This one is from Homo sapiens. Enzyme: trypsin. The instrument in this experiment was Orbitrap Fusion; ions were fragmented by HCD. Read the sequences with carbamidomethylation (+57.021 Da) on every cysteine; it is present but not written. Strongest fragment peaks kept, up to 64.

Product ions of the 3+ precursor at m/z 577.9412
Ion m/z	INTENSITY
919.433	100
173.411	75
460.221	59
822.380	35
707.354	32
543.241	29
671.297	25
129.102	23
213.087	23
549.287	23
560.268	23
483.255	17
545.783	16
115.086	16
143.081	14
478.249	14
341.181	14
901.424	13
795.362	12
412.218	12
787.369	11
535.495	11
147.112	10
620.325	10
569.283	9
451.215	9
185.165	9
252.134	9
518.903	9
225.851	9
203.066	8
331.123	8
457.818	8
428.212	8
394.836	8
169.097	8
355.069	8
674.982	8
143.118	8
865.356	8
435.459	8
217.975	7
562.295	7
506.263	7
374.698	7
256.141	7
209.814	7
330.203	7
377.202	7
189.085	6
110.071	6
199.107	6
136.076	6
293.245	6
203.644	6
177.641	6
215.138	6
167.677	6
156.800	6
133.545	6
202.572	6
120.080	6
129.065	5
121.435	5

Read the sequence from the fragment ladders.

The precursor m/z of 577.9412 at charge 3+ translates to a neutral mass of 1730.802 Da.

y series read C-terminus first; origin at water plus a proton (19.018):
y1 147.112: +128.094 = K
y3 377.202: +230.090 = a gap, perhaps E + T, or M + V
y4 478.249: +101.047 = T
y5 549.287: +71.038 = A
y6 620.325: +71.038 = A
y7 707.354: +87.029 = S
y8 822.380: +115.026 = D
y9 919.433: +97.053 = P
How far from the last y ion to MH+? 812.38 = a stretch of undetermined residues

b ions, from the N-terminus, starting at a proton (1.007):
b2 143.081: +142.074 = a mass that would fit A + A
b4 341.181: +198.100 = a gap, perhaps P + T
b5 412.218: +71.037 = A
b6 483.255: +71.037 = A

Between the cleavages of b 483.255 and y 919.433, by the precursor mass: 330.13 = a stretch of undetermined residues

Sequence with mass gaps: <gap 142.074><gap 198.100>AA<gap 330.13>PDSAAT<gap 230.090>K.

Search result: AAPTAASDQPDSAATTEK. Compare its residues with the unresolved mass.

142.074: AA, 142.074 by calculation
198.100: PT, 198.100 by calculation
330.13: SDQ, 330.118 by calculation
230.090: TE, 230.090 by calculation
Whole peptide: calculated 1730.796 Da, measured 1730.802.

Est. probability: 99%
Peak assignments:
ion	m/z
a_2	115.086
y_1-H2O	129.102
b_2	143.081
y_1	147.112
int AP	169.097
int PT	199.107
int SD	203.066
int PD	213.087
int SDQ	331.123
b_4	341.181
y_3	377.202
b_5	412.218
int PTAAS	428.212
y_9-H2O++	451.215
y_9++	460.221
y_4	478.249
b_6	483.255
int PTAASD	543.241
y_5	549.287
y_6	620.325
y_7	707.354
y_16++	795.362
y_8	822.380
y_9-H2O	901.424
y_9	919.433